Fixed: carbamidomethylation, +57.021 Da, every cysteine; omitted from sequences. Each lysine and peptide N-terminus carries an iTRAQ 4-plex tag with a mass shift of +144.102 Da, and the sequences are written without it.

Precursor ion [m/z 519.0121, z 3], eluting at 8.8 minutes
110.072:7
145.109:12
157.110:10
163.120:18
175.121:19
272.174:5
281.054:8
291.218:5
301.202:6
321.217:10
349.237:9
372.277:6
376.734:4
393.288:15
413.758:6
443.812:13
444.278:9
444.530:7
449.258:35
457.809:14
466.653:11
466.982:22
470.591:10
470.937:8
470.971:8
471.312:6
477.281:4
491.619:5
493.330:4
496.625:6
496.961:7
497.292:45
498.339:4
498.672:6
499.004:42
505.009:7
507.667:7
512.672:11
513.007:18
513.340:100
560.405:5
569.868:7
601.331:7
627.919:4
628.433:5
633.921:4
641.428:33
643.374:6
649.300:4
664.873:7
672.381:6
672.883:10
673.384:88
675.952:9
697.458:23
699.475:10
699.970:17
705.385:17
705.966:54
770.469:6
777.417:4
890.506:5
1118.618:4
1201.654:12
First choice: KVIREPKPR
Match confidence: 98%
Mods: only the fixed ones; Bond coverage: 5 of 8; From protein: Fatty acid synthase (FASN, P49327); Species: Homo sapiens; Residues the ladder does not order: V2-R4, P6-K7
Annotation:
110.072:7 ?
145.109:12 whole tag
157.110:10 y1-H2O
163.120:18 ?
175.121:19 y1
272.174:5 y2
281.054:8 ?
291.218:5 ?
301.202:6 ?
321.217:10 y4^2
349.237:9 ?
372.277:6 ?
376.734:4 y5-H2O^2
393.288:15 b4^2
413.758:6 ?
443.812:13 ?
444.278:9 ?
444.530:7 ?
449.258:35 ?
457.809:14 b5^2
466.653:11 ?
466.982:22 ?
470.591:10 ?
470.937:8 ?
470.971:8 ?
471.312:6 ?
477.281:4 ?
491.619:5 ?
493.330:4 ?
496.625:6 ?
496.961:7 ?
497.292:45 ?
498.339:4 ?
498.672:6 ?
499.004:42 ?
505.009:7 ?
507.667:7 ?
512.672:11 ?
513.007:18 precursor-H2O^3
513.340:100 precursor-NH3^3
560.405:5 ?
569.868:7 y8^2
601.331:7 ?
627.919:4 ?
628.433:5 ?
633.921:4 b7-NH3^2
641.428:33 y4
643.374:6 ?
649.300:4 ?
664.873:7 ?
672.381:6 ?
672.883:10 ?
673.384:88 ?
675.952:9 ?
697.458:23 ?
699.475:10 ?
699.970:17 ?
705.385:17 ?
705.966:54 ?
770.469:6 y5
777.417:4 ?
890.506:5 ?
1118.618:4 ?
1201.654:12 ?

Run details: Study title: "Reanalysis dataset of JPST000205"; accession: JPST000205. The sample comes from Homo sapiens. iTRAQ 4-plex labelled peptides from HCT116 clones, SCX fractionation, reversed-phase LC-MS/MS on LTQ Orbitrap Velos with HCD (and CID) fragmentation. Experimental condition: strain: HCT116; material: cells; health: colorectal cancer; itraq mix: metastatic clone (116, 117) vs non-metastatic parent clone (114, 115). Protease for the digest: trypsin. Spectrometer: LTQ Orbitrap Velos.